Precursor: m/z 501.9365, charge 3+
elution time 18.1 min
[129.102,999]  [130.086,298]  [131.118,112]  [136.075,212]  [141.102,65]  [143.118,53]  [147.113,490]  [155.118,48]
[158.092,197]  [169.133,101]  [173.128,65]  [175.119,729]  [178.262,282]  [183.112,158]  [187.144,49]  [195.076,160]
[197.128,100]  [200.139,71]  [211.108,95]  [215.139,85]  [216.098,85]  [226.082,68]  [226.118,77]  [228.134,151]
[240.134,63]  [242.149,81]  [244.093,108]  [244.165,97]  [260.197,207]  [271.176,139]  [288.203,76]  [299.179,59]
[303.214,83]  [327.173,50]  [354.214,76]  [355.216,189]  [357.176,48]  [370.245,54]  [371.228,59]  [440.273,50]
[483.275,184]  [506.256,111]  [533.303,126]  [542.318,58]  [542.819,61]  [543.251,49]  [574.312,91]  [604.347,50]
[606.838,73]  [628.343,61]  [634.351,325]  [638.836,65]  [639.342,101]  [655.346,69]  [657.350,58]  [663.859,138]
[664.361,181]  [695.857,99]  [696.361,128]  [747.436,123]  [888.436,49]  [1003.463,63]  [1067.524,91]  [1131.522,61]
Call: INEIRQM[Oxidation]SGAQIK, strong
Chemical formula: C62H110N20O21S
Backbone bonds with an ion: 5 of 12
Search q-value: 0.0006
Neutral mass: 1502.788 Da
Order not fixed by the main ion series: I4-Q11
Peak identities:
  129.102 y1-H2O+
  130.086 y1-NH3+
  147.113 y1+
  200.139 a2+
  211.108 b2-NH3+
  228.134 b2+
  260.197 y2+
  357.176 b3+
  370.245 y3-H2O+
  371.228 y3-NH3+
  542.318 y10-CH4SO++
  542.819 y10-CH4SO++ 13C
  574.312 y10++
  606.838 y11-CH4SO++
  638.836 y11++
  639.342 y11++ 13C
  663.859 y12-CH4SO++
  664.361 y12-CH4SO++ 13C
  695.857 y12++
  696.361 y12++ 13C

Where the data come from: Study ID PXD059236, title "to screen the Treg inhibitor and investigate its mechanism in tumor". Biological source: Homo sapiens. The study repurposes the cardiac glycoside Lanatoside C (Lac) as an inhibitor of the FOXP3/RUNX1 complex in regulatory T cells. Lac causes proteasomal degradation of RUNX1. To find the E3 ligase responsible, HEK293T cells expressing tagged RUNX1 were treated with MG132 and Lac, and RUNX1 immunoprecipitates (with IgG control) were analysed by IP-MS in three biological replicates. Sample conditions: strain: HEK293T expressing RUNX1-Clu-Myc; genotype: overexpression of RUNX1-Clu-Myc; treatment: MG132 then Lanatoside C; dose: MG132 5 µM; time: MG132 1 h, then Lanatoside C 6 h. The digesting enzyme was trypsin. Note that the data were acquired on Orbitrap Fusion Lumos with HCD fragmentation.